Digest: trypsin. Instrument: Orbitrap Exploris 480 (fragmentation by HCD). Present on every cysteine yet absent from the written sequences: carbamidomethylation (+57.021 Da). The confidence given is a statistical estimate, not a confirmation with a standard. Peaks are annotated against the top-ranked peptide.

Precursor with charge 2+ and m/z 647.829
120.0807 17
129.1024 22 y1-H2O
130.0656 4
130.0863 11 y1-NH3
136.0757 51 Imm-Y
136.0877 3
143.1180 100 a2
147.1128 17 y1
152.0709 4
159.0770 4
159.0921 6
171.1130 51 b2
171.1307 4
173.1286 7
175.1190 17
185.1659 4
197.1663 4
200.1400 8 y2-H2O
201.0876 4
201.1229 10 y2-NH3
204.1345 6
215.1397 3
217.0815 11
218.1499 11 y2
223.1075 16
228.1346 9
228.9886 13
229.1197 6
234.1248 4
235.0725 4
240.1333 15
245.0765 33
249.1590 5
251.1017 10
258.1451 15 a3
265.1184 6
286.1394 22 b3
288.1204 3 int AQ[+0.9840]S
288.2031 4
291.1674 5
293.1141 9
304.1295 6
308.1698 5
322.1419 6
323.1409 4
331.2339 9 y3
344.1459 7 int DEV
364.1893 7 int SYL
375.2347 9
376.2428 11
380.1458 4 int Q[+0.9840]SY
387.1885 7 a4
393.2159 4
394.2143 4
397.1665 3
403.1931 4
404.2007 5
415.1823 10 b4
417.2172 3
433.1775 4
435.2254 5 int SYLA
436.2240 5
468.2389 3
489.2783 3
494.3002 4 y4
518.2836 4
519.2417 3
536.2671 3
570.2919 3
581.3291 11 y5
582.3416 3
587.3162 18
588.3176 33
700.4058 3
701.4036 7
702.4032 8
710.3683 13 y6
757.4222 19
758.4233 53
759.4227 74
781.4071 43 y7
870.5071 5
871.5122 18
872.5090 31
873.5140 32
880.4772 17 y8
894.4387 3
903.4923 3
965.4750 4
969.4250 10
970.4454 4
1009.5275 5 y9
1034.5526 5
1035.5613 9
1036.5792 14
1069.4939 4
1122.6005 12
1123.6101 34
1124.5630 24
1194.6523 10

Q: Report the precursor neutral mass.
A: Applying (m/z − 1.00728) × 2 yields 1293.643 Da.

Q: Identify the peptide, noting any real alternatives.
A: GIDEVAQ[+0.9840]SYLAK (confident, 99%)

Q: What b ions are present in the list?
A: b2, b3 and b4.

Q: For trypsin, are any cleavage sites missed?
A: None present.

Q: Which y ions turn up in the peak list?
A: y1, y2, y3, y4, y5, y6, y7, y8 and y9.